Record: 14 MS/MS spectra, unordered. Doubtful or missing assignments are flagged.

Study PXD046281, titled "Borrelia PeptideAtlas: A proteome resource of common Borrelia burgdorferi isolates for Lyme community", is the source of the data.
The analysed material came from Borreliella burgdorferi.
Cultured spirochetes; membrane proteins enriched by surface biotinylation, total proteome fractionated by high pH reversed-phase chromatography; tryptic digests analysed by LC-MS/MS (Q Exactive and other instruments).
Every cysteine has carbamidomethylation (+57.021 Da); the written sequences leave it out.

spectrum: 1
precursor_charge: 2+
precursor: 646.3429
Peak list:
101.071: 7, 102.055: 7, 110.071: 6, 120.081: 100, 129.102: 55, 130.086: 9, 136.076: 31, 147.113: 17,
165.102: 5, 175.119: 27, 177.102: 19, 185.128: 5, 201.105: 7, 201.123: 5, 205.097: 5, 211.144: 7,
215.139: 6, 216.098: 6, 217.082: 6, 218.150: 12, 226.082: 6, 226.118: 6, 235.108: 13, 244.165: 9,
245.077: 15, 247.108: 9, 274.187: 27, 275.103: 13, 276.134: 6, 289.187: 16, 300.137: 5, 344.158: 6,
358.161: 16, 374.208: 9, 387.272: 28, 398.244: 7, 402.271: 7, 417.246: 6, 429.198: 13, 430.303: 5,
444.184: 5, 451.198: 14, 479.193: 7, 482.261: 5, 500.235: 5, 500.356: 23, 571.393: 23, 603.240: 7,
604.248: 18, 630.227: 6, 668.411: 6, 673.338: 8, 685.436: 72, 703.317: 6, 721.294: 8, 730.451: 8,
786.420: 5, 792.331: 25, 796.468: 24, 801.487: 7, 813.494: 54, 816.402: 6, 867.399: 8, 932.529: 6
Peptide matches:
1. [Glu->pyro-Glu]-EYGFQNALIVR, firm
Mass error: -0.6 ppm; Explained intensity: 59%; Measured neutral mass: 1290.671 Da
Ions assigned:
120.081: immonium F
685.436: y6
813.494: y7
136.076: immonium Y
387.272: y3
175.119: y1
274.187: y2
792.331: b7
796.468: y7-NH3
500.356: y4
571.393: y5
177.102: int GF-CO
451.198: a4
275.103: b2
247.108: a2
721.294: b6
101.071: immonium Q
102.055: immonium E
479.193: b4
668.411: y6-NH3
276.134: int FQ
205.097: int GF
185.128: int AL

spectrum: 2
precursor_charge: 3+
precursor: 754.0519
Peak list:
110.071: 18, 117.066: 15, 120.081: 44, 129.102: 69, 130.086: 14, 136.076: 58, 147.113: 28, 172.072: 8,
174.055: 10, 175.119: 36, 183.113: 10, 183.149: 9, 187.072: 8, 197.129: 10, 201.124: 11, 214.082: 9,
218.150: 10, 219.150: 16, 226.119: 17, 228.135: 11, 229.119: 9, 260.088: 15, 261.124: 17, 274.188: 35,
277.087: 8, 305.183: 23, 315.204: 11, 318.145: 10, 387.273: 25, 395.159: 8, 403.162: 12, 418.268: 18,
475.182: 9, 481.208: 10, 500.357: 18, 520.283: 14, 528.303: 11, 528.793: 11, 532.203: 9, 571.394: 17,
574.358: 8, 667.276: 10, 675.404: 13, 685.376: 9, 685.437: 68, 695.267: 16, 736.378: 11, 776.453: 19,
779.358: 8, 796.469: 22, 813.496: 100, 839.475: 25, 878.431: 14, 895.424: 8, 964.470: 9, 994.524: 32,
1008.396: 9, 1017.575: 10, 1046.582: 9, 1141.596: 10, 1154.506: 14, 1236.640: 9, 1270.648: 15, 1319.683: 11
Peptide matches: unidentified
Measured neutral mass: 2259.134 Da

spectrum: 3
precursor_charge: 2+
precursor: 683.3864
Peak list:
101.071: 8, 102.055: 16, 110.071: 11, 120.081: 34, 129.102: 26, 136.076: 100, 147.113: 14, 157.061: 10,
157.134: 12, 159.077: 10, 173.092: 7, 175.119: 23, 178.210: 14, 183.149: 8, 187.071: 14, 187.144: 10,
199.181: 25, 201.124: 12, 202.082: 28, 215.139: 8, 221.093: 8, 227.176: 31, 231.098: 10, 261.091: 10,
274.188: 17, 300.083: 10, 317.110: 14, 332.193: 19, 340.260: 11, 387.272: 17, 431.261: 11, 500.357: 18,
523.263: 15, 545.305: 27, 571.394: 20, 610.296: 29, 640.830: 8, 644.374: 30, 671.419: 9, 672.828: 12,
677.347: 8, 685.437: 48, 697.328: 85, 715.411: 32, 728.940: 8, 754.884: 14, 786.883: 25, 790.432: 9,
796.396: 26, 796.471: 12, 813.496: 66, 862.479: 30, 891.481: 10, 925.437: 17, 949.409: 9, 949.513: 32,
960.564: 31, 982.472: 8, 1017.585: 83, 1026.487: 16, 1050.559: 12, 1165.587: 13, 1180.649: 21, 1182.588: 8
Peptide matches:
1. [Glu->pyro-Glu]-EYKFQNALLVR picked at isotope +3, firm
Explained intensity: 31%; Measured neutral mass: 1364.758 Da (M+3 peak)
Ions assigned:
136.076: immonium Y
813.496: y7
685.437: y6
120.081: immonium F
960.564: y8
175.119: y1
571.394: y5
500.357: y4
274.188: y2
387.272: y3
102.055: immonium E
796.471: y7-NH3
101.071: immonium Q

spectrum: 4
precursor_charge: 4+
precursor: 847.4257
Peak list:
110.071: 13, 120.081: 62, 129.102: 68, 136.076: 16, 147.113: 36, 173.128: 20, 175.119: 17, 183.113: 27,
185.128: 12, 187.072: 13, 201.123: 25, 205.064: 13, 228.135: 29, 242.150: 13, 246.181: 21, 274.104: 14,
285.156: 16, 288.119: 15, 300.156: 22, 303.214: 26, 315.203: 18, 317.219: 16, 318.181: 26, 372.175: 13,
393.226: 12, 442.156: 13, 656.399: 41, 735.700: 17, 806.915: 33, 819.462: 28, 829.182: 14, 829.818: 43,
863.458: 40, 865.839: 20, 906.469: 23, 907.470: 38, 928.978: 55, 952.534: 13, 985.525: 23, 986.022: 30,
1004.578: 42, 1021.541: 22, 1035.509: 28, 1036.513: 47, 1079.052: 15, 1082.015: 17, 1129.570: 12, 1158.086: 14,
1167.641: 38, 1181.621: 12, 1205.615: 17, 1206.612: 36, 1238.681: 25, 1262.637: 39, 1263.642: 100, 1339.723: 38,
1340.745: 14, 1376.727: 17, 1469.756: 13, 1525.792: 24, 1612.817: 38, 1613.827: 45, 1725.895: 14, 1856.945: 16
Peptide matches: no confident match
Measured neutral mass: 3385.674 Da

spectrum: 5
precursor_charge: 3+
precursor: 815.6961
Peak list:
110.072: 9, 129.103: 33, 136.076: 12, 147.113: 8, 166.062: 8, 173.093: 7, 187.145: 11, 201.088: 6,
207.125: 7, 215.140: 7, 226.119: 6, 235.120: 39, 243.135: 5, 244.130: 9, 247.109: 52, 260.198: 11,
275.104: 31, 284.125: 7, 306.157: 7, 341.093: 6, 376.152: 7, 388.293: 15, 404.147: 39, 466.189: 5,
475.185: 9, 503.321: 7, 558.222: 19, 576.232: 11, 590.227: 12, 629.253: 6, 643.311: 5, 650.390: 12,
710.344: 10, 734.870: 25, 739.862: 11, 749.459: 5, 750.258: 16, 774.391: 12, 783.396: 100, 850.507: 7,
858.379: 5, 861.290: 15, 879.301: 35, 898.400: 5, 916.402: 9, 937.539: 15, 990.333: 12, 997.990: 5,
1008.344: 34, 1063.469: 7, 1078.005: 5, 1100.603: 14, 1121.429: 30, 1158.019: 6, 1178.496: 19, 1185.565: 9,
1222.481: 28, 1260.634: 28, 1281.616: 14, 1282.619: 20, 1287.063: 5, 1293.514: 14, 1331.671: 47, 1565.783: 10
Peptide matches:
1. ECCAKDDPHACYSTVFDKLK picked at isotope +1, firm
Explained intensity: 51%; Measured neutral mass: 2444.066 Da (M+1 peak)
Ions assigned:
783.396: y13++
1331.671: y11
235.120: int PH
879.301: b7
129.103: y1-H2O
1260.634: y10
734.870: y12++
388.293: y3
937.539: y8
861.290: b7-H2O
1100.603: y9
650.390: y5
774.391: y13-H2O++
136.076: immonium Y
260.198: y2
1565.783: y13
244.130: int KD
110.072: immonium H
147.113: y1
207.125: int PH-CO
503.321: y4
850.507: y7
306.157: int PHA
1158.019: y19++
629.253: int PHACY
466.189: int PHAC
997.990: y17++
749.459: y6
1078.005: y18++

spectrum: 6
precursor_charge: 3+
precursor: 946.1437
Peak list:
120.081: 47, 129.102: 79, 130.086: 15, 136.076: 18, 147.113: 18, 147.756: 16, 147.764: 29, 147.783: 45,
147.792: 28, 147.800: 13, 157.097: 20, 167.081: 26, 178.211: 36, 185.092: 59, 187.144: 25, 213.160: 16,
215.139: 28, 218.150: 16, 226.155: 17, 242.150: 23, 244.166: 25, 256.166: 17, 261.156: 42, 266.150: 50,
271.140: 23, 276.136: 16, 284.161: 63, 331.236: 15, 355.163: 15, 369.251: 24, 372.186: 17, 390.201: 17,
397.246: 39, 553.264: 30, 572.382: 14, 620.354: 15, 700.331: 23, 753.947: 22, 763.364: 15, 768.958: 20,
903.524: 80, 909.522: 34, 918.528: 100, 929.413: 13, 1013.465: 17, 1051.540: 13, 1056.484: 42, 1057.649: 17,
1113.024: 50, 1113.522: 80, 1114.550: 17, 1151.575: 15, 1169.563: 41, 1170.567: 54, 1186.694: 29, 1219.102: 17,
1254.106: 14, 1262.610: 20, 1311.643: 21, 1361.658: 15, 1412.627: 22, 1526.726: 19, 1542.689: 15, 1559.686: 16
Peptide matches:
1. LTPSVIISFCNDRYLENLFYENK picked at isotope +1, firm
Explained intensity: 47%; Measured neutral mass: 2835.409 Da (M+1 peak)
Ions assigned:
1113.522: y17++ 13C
129.102: y1-H2O
284.161: int PSV
1170.567: y9 13C
266.150: int PSV-H2O
1113.024: y17++
120.081: immonium F
261.156: y2
1056.484: y8
1169.563: y9
397.246: int PSVI
553.264: y4
215.139: b2
187.144: a2
700.331: y5
1262.610: y20++
147.113: y1
136.076: immonium Y
372.186: y3-H2O
390.201: y3
1219.102: y19++
1151.575: y9-H2O
1361.658: y22++
130.086: y1-NH3
1254.106: y20-NH3++

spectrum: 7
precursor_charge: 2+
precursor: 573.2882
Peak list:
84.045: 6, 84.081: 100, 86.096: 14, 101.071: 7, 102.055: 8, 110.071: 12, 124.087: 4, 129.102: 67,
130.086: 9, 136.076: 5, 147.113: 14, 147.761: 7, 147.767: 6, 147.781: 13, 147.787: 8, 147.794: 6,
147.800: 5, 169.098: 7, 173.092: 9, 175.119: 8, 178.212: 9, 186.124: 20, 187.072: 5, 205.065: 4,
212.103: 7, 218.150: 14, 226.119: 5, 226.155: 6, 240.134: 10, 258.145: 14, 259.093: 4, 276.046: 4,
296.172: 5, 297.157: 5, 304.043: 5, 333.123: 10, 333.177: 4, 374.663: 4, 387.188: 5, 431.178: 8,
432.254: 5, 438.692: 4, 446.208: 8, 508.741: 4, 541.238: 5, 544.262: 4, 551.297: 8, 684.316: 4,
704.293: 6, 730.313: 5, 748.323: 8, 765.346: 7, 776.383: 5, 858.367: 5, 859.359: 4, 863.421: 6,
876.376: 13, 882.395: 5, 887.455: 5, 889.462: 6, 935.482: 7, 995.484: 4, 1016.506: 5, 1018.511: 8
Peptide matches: unassigned
Measured neutral mass: 1144.562 Da

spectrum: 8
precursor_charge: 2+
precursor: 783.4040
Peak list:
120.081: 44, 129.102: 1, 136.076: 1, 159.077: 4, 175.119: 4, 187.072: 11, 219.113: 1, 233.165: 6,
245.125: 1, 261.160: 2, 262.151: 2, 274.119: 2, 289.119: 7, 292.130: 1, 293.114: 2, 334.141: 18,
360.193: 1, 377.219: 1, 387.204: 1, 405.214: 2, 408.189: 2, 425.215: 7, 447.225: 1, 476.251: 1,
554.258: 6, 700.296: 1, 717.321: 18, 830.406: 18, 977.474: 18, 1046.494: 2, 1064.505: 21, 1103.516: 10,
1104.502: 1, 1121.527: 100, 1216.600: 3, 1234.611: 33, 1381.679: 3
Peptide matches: no peptide assigned
Measured neutral mass: 1564.793 Da

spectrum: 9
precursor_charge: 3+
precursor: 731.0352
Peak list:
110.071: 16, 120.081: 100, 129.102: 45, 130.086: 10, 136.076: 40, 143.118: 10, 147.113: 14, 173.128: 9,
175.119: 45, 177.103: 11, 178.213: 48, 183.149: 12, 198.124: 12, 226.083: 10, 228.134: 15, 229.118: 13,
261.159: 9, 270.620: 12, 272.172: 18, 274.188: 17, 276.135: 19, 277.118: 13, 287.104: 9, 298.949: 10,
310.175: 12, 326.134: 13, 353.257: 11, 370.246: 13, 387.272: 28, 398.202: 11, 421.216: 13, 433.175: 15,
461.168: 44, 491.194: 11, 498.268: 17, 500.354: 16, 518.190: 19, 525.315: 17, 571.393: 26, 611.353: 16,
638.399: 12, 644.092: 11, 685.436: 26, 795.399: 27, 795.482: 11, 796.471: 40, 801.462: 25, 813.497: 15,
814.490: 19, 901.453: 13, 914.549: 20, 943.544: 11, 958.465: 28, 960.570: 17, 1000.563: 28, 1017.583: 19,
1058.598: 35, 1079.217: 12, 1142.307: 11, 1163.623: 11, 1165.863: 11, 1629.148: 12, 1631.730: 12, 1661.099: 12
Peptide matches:
1. [Acetyl]-LFEQ[Deamidated]LGEY[Phospho]KFQNALLVR, tentative
2. [Acetyl]-LFEQLGEY[Phospho]KFQNALLVR picked at isotope +1, tentative
Measured neutral mass: 2190.084 Da
Ions assigned (best match):
120.081: immonium F
175.119: y1
136.076: immonium Y
796.471: y7-NH3
387.272: y3
685.436: y6
571.393: y5
274.188: y2
960.570: y8
500.354: y4
813.497: y7
370.246: y3-NH3
943.544: y8-NH3

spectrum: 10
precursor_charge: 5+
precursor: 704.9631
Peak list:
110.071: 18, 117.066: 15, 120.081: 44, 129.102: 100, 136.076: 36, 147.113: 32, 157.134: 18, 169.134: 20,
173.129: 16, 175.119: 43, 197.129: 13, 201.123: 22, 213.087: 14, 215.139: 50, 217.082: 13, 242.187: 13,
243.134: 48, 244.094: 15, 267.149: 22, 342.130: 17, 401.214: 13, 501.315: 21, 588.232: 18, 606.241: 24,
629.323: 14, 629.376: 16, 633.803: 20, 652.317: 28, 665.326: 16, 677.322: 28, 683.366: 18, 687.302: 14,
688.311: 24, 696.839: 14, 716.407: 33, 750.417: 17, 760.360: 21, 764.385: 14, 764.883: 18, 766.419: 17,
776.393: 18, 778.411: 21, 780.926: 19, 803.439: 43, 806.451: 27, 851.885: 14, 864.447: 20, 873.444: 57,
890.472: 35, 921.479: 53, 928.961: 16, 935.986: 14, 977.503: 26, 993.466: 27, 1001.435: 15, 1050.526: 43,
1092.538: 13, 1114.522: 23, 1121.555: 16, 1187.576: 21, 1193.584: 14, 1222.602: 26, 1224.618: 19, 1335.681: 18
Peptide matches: no confident match
Measured neutral mass: 3519.779 Da

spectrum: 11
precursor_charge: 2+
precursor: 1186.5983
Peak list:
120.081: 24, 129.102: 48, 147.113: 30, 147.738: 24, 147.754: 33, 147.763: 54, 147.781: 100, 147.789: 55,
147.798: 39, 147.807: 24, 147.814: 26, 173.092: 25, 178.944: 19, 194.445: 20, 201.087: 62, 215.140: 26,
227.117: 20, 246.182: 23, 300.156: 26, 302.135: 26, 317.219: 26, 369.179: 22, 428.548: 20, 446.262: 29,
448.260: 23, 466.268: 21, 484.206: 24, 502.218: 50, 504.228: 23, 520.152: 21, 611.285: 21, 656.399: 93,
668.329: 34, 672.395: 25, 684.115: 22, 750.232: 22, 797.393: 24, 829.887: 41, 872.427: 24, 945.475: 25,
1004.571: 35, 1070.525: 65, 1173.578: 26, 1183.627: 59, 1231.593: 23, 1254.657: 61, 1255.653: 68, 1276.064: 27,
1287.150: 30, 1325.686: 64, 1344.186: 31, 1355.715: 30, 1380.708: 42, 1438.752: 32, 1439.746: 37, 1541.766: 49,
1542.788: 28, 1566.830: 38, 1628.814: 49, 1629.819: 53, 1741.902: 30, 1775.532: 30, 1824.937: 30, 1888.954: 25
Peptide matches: no reliable match
Measured neutral mass: 2371.182 Da

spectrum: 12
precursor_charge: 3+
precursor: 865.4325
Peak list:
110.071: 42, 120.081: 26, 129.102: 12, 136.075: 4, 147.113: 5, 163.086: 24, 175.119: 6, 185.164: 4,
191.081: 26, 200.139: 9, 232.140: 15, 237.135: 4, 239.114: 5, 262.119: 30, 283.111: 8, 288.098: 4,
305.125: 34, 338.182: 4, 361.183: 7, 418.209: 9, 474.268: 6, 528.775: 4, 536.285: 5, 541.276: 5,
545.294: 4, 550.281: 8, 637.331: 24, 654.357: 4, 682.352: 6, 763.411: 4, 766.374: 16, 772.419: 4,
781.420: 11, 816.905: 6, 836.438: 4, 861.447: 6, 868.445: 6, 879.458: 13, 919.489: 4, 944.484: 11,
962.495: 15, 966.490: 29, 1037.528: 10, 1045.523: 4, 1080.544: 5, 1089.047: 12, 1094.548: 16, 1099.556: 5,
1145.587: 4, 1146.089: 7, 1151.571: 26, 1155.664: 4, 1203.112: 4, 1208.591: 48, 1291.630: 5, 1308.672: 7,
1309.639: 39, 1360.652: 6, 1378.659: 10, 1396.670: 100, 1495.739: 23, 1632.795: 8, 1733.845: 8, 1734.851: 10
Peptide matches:
1. [Acetyl]-FN[Deamidated]LSDKITHVSTGGGASLEYLEGR, firm
Mass error: +3.7 ppm; Explained intensity: 65%; Measured neutral mass: 2593.276 Da
Ions assigned:
1396.670: y14
1208.591: y12
110.071: immonium H
1309.639: y13
966.490: y8
1151.571: y11
120.081: immonium F
637.331: y5
1495.739: y15
1094.548: y10
766.374: y6
232.140: y2
879.458: y7
1089.047: y21++
1734.851: y17 13C
1378.659: y14-H2O
1037.528: y9
1632.795: y16
1733.845: y17
1146.089: y22++ 13C
361.183: y3
816.905: y16++
474.268: y4
175.119: y1
239.114: int TH
1291.630: y13-H2O
237.135: int HV
1145.587: y22++
338.182: int THV
1203.112: y23++
136.075: immonium Y
1045.523: y20++

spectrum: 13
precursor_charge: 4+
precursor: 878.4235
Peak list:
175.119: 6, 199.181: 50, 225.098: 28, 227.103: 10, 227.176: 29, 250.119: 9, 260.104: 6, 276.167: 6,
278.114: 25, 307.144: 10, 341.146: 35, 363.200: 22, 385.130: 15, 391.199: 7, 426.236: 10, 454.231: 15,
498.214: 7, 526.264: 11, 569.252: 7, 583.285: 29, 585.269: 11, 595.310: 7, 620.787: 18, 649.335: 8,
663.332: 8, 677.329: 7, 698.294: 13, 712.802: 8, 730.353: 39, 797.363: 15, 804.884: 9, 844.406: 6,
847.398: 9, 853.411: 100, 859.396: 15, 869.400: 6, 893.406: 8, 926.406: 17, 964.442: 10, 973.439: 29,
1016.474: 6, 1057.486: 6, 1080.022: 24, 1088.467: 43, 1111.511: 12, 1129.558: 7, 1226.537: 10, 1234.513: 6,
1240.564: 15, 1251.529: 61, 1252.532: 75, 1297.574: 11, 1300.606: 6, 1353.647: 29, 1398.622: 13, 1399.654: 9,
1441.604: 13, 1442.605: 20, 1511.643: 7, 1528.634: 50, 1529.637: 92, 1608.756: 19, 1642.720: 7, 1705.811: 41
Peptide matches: no reliable match
Measured neutral mass: 3509.665 Da

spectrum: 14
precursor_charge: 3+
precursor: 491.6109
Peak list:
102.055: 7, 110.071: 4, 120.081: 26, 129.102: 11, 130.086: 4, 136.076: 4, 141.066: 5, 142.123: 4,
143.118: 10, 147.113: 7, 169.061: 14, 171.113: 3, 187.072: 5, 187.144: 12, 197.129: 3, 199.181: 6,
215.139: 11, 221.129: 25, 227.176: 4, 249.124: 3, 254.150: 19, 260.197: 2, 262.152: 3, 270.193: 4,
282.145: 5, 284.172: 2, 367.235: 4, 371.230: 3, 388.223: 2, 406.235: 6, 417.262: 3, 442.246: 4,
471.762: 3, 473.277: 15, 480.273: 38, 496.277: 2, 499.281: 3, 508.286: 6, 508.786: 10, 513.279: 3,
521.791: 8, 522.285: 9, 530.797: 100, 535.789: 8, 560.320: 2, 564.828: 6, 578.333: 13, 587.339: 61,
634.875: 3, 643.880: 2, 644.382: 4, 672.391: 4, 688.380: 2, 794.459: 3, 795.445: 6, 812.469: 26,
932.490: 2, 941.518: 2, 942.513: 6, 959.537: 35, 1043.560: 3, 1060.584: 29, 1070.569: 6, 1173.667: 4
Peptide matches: no peptide assigned
Measured neutral mass: 1471.811 Da